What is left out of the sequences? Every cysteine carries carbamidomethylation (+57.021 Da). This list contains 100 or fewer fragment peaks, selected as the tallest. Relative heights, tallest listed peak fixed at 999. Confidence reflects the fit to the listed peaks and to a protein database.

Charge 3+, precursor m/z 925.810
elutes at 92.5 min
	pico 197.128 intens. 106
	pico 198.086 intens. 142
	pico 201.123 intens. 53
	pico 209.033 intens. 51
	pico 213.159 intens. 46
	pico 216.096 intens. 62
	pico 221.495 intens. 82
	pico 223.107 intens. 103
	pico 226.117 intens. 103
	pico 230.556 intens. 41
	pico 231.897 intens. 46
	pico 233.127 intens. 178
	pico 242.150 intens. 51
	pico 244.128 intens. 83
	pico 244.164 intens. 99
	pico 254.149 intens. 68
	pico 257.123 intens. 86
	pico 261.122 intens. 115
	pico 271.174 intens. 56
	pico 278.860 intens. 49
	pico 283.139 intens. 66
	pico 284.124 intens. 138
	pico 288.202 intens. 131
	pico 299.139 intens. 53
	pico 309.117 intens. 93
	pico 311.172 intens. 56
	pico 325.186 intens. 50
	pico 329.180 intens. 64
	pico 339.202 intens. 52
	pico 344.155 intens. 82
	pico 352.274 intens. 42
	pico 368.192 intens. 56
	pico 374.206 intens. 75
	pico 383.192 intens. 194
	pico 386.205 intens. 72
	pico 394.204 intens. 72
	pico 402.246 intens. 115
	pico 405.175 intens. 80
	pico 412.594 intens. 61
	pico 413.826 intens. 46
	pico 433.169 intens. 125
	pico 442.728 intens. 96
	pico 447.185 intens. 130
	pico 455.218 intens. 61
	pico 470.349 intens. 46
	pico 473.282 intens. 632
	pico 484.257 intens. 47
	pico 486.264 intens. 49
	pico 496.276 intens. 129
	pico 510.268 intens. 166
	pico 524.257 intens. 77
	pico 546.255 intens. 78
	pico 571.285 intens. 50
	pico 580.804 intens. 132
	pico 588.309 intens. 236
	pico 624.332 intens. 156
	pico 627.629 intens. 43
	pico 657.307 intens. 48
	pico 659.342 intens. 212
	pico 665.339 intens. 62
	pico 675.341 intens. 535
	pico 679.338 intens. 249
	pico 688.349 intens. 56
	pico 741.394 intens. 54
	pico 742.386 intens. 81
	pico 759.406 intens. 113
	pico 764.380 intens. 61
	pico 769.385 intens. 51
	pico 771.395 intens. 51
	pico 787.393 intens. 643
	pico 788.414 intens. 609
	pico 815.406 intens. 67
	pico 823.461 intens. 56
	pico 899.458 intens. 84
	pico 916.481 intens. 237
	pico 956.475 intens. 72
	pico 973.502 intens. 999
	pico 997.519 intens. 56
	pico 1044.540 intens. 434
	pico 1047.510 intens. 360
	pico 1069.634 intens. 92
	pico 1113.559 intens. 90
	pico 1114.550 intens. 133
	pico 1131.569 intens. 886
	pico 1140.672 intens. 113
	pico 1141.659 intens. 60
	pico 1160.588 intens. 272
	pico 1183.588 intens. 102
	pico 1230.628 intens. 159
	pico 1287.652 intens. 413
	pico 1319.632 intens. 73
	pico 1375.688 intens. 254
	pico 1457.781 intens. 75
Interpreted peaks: {"288.202": "y_2 +IR", "402.246": "y_3 +N", "473.282": "y_4 +A", "588.309": "y_5 +D", "675.341": "y_6 +S", "788.414": "y_7 +L", "916.481": "y_8 +Q", "973.502": "y_9 +G", "1044.540": "y_10 +A", "1131.569": "y_11 +S", "1230.628": "y_12 +V", "1287.652": "y_13 +G", "1457.781": "y_15 +GI", "261.122": "b_2 +YP", "447.185": "b_4 +GE", "546.255": "b_5 +V", "659.342": "b_6 +I", "787.393": "b_7 +Q", "1047.510": "b_9 +PY", "1160.588": "b_10 +I", "1375.688": "b_13 +GTG", "271.174": "y_2-NH3", "571.285": "y_5-NH3", "771.395": "y_7-NH3", "386.205": "y_7-NH3²⁺", "899.458": "y_8-NH3", "956.475": "y_9-NH3", "1113.559": "y_11-H2O", "1114.550": "y_11-NH3", "769.385": "b_7-H2O", "233.127": "a_2", "759.406": "a_7", "198.086": "GTG-H2O internal", "201.123": "LS internal", "213.159": "VI internal", "216.096": "GTG internal", "226.117": "QP internal", "242.150": "IQ internal", "244.128": "GVS internal", "257.123": "AGQ internal", "284.124": "PGE internal", "311.172": "QLS-H2O internal", "329.180": "QLS internal", "339.202": "IQP internal", "344.155": "SAGQ internal", "374.206": "PYI internal", "383.192": "PGEV internal", "496.276": "PGEVI internal", "624.332": "PGEVIQ internal"}
Sequence: YPGEVIQPYIGTGIGVSAGQLSDANIR
Assignment confidence: very strong, 98%
Calculated mass: 2774.4239 Da | Backbone bonds with an ion: 21 of 26 | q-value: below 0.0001 | Species: Nitrospira moscoviensis | Order not fixed by the main ion series: Y1-P2, G3-E4, P8-Y9, G11-T12, I26-R27

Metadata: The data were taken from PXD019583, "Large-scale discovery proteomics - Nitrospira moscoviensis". The biological source of the sample is Nitrospira moscoviensis. Recorded for this sample: run type: fraction series; strain: M-1; genome: NZ_CP011801.1; material: cells; medium: NOB mineral salts medium with nitrite; setting: membrane bioreactor, steady state; extract: soluble protein fraction, high pH reversed-phase fractionated; fraction: high pH fraction 6. The digest was prepared with trypsin. Instrument for these spectra: Q Exactive.